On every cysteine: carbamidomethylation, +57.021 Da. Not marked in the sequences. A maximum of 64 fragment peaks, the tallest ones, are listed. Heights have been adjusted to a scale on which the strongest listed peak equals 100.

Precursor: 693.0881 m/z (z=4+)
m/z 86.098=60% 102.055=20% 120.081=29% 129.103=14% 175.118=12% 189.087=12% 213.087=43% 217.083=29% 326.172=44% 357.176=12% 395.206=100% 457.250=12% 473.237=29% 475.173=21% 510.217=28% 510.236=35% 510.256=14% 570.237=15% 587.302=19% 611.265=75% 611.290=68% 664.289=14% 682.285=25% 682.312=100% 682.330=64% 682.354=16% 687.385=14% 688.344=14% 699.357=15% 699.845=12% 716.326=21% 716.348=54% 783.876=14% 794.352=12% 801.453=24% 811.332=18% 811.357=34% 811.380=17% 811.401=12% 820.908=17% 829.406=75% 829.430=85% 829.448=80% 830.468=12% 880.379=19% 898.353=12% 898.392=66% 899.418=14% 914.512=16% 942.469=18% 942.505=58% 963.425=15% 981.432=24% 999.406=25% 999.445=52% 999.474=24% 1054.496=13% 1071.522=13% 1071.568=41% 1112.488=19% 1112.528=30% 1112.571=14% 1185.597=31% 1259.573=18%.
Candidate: KLSEEEILENPDLFLTSEATDYGR
Chance of being right: 0.99
Mods: none
Share of listed intensity explained: 60%
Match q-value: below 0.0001
Taxon: Homo sapiens
Neutral mass: 2768.323 Da
Fragment assignments:
Imm-L/I	86.098
Imm-E	102.055
Imm-F	120.081
y1	175.118
int. TS	189.087
int. PD	213.087
int. SE	217.083
int. PDL	326.172
int. LEN	357.176
y3	395.206
int. PDLF	473.237
y4	510.236
b5	587.302
y5	611.290
y6	682.312
b12^2	699.357
b6	716.348
y14-H2O^2	783.876
y7	811.357
b14-NH3^2	820.908
b7	829.430
y8-H2O	880.379
y8	898.392
b8	942.505
y9-H2O	981.432
y9	999.445
b19-NH3^2	1071.522
b9	1071.568
y10	1112.528
b10	1185.597
y11	1259.573

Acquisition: This one is from Homo sapiens. The proteins had been digested by trypsin. The measurements were made on TripleTOF 5600.